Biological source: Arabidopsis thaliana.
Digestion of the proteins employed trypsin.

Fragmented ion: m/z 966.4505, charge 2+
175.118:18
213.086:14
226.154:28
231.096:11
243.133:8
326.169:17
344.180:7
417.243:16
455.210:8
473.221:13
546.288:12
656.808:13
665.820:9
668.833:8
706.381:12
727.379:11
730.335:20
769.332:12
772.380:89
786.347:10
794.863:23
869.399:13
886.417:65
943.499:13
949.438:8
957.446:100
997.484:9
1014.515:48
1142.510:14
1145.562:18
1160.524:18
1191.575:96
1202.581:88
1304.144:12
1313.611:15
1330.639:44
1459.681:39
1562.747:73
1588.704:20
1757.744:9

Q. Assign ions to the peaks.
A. y1 175.118, y3 417.243, y4 546.288, y6 772.380, y7 886.417, y8 1014.515, y9 1145.562, y10 1202.581, y11 1330.639, y11²⁺ 665.820, y12 1459.681, y13 1588.704, y13²⁺ 794.863, b2 231.096, b3 344.180, b4 473.221, b10 1160.524, y7-NH3 869.399, y8-NH3 997.484, y11-NH3 1313.611, y11-H2O²⁺ 656.808, y13-NH3²⁺ 786.347, b2-H2O 213.086, b3-H2O 326.169, b4-H2O 455.210, b7-H2O 769.332, b10-H2O 1142.510, p-H2O²⁺ 957.446, int(LE) 243.133

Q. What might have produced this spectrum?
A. ETLEEQGMKNPEEIER (99%)

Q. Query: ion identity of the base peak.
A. It is p-H2O²⁺ at m/z 957.446: the whole peptide after loss of water.

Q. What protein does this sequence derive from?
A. Protein RRC1 (RRC1, Q9C5J3), residues 811 to 826 (not unique: other genes encoding it, 1).